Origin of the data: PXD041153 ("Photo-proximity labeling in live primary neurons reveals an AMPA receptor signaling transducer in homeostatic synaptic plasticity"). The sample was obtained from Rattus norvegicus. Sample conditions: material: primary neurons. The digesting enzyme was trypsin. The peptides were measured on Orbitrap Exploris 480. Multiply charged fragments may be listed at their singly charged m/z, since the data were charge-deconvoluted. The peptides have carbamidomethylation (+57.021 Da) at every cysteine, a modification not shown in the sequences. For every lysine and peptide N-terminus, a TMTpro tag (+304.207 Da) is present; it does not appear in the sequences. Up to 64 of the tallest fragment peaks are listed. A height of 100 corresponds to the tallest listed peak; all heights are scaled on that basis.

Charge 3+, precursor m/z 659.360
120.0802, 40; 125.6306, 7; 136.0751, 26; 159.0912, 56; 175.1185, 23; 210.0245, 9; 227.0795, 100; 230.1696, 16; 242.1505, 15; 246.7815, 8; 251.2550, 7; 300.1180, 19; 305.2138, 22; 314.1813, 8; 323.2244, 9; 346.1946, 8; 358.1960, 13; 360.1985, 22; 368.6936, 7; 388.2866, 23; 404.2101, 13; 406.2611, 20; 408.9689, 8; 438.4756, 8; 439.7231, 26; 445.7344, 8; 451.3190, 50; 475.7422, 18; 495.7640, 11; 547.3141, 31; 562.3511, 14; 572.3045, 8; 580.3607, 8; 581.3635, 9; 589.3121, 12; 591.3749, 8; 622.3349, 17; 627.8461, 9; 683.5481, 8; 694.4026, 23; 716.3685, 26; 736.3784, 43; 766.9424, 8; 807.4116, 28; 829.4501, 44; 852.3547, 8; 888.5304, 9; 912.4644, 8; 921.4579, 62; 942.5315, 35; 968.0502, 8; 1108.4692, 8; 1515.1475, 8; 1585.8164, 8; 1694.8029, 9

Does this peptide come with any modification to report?
No modifications to list.

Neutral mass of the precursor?
1975.058 Da, found by subtracting 1.00728 from the m/z and multiplying the difference by 3.

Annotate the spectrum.
- 175.1185: y1
- 360.1985: y3
- 716.3685: y6
- 829.4501: y7
- 942.5315: y8
- 406.2611: b1
- 622.3349: b3
- 736.3784: b4
- 807.4116: b5
- 921.4579: b6
- 305.2138: tag ion

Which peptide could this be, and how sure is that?
TTDNANILLQIDNAR
Posterior probability: 99%

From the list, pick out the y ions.
y1, y3, y6, y7 and y8.

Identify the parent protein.
Keratin, type I cytoskeletal 10 (KRT10, P13645, Homo sapiens), residues 214 to 228.

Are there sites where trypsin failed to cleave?
Missed sites: 0.

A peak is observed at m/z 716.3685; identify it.
m/z 716.3685 is due to y6, that is, the last 6 residues (QIDNAR), charge 1+.